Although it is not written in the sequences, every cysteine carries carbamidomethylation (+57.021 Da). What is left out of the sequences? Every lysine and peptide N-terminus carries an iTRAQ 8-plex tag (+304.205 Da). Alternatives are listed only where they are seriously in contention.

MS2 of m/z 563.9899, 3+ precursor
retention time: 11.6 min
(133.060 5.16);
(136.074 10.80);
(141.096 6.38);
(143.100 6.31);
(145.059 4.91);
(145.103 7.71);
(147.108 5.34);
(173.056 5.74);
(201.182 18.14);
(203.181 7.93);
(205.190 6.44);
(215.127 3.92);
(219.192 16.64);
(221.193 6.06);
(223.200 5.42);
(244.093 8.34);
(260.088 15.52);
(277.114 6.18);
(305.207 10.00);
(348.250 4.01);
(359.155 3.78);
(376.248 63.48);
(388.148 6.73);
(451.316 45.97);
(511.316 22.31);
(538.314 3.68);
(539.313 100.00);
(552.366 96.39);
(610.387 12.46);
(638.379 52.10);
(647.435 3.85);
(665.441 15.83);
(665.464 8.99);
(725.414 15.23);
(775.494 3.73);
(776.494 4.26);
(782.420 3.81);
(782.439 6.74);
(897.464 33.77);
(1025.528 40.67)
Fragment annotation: {"y1 +K": 451.316, "y2 +T": 552.366, "y3 +L": 665.441, "b1 +A": 376.248, "b2 +Y": 539.313, "b3 +V": 638.379, "b4 +S": 725.414, "b5 +G": 782.439, "b6 +D": 897.464, "b7 +Q": 1025.528, "y3-H2O": 647.435, "y4-H2O": 775.494, "y4-NH3": 776.494, "a1": 348.250, "a2": 511.316, "a3": 610.387, "int SG": 145.059, "int GD": 173.056, "int DQ": 244.093, "int SGD": 260.088, "int VSGD": 359.155, "int SGDQ": 388.148, "imm. Y": 136.074}
ID: AYVSGDQLTK (prob. 99%)
Calculated mass: 1688.9559 Da | Precursor error: -4.7 ppm | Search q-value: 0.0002 | Protein match: Translation elongation factor EF1B beta/delta subunit guanine nucleotide exchange domain-containing protein (Ahy_B03g068326, A0A445A9D0) | Organism: Arachis hypogaea | Neutral mass: 1688.948 Da

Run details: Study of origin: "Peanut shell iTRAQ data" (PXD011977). The sample originates from Arachis hypogaea. Conditions of this sample: run type: fraction series; material: shell; extract: high-pH reversed-phase peptide fraction; itraq channels: mixed treatment conditions. Enzyme used for proteolysis: trypsin. The experiment used TripleTOF 5600 as its mass spectrometer.